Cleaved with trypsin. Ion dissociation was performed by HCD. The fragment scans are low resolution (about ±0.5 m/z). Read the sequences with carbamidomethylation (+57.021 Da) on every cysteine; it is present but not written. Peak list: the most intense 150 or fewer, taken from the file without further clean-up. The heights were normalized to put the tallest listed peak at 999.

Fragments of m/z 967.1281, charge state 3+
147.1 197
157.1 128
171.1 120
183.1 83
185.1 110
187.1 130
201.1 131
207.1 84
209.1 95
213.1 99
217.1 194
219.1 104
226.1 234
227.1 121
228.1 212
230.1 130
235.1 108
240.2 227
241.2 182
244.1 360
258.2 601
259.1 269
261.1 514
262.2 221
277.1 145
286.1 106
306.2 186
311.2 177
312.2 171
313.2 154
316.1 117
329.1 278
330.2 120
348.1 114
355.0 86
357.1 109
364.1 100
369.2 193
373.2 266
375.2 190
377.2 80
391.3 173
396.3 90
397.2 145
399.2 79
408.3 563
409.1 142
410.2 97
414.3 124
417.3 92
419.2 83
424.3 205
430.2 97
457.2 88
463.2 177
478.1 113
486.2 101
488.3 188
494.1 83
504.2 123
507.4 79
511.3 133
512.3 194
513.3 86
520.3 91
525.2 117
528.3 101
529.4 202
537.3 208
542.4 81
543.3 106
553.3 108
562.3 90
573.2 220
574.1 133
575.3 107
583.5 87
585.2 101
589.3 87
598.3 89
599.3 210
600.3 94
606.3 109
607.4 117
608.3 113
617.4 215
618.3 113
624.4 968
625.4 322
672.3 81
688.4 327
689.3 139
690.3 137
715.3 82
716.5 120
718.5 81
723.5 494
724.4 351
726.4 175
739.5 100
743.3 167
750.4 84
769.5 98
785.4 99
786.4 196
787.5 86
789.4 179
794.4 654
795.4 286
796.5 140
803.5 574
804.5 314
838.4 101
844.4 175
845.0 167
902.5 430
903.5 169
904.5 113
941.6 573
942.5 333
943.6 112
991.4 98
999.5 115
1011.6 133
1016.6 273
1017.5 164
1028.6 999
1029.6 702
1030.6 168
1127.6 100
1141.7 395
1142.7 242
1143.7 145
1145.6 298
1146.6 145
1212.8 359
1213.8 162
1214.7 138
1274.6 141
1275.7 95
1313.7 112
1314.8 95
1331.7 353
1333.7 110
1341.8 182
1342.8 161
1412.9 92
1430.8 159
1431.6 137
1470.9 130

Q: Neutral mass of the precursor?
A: By the relation M = (m/z − 1.00728) × 3, M is 2898.362 Da.

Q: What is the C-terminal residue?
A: Lysine, symbol K.

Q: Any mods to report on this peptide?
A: Yes. What should be reported: oxidation on M5.

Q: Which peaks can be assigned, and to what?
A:
| m/z | ion |
|---|---|
| 147.1 | y1 |
| 261.1 | y2 |
| 391.3 | y3-NH3 |
| 408.3 | y3 |
| 409.1 | y3 M+1 |
| 488.3 | b5 |
| 520.3 | y4-NH3 |
| 537.3 | y4 |
| 599.3 | b6-H2O |
| 600.3 | b6-H2O M+1 |
| 617.4 | b6 |
| 618.3 | b6 M+1 |
| 624.4 | y5 |
| 625.4 | y5 M+1 |
| 688.4 | b7 |
| 689.3 | b7 M+1 |
| 723.5 | y6 |
| 794.4 | y7 |
| 795.4 | y7 M+1 |
| 803.5 | b8 |
| 804.5 | b8 M+1 |
| 844.4 | b16^2 |
| 902.5 | b9 |
| 903.5 | b9 M+1 |
| 941.6 | y8 |
| 999.5 | y18^2 or b10-NH3 |
| 1011.6 | y9-NH3 |
| 1016.6 | b10 |
| 1017.5 | b10 M+1 |
| 1028.6 | y9 |
| 1029.6 | y9 M+1 |
| 1127.6 | b11-H2O |
| 1141.7 | y10 |
| 1142.7 | y10 M+1 |
| 1145.6 | b11 |
| 1146.6 | b11 M+1 |
| 1212.8 | y11 |
| 1213.8 | y11 M+1 |
| 1274.6 | b12 |
| 1275.7 | b12 M+1 |
| 1331.7 | b13 |
| 1341.8 | y12 |
| 1342.8 | y12 M+1 |
| 1430.8 | b14 |
| 1431.6 | b14 M+1 |

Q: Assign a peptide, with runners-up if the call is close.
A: LGGLM[Oxidation]EADVNEEGVQEALSFAVSEFNK (confidence 99%)

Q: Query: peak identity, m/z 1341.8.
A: The peak at m/z 1341.8 is y12: the last 12 residues (EALSFAVSEFNK), charge 1+.